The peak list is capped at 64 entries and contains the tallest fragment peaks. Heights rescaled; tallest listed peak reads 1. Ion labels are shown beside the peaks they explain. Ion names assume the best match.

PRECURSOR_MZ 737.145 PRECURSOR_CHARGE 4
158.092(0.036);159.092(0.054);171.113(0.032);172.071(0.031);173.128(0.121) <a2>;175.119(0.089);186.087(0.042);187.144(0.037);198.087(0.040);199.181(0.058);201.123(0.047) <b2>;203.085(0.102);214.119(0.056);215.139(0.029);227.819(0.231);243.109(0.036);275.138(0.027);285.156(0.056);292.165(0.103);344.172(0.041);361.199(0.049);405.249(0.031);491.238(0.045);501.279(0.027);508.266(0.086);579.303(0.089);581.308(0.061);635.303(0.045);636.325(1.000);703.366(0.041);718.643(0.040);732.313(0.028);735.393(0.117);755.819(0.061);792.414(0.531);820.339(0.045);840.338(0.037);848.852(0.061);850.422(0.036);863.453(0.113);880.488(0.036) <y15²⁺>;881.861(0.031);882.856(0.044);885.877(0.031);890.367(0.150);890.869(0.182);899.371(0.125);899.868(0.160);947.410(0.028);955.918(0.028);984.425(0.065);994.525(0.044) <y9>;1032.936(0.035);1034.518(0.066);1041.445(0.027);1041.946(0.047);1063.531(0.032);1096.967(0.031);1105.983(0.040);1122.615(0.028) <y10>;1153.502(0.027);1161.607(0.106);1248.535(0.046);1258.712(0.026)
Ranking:
  SILKADGQQSSAYLTFLKGYTGQIVEK (confidence 60%)
Measured neutral mass: 2944.551 Da
Likely co-fragmented peptide: YKLDDMSYHNNEEGTLGNAGVGAFWR/4 at m/z 736.84, with y1 at 175.12; b2 at 292.17; y2 at 361.20; b3 at 405.25; y3 at 508.27; y4 at 579.30; b5 at 635.30; y5 at 636.33; y6 at 735.39; y7 at 792.41; y8 at 863.45; y10 at 1034.52; b9 at 1153.50

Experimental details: The proteins had been digested by trypsin. Source instrument: Orbitrap Exploris 240.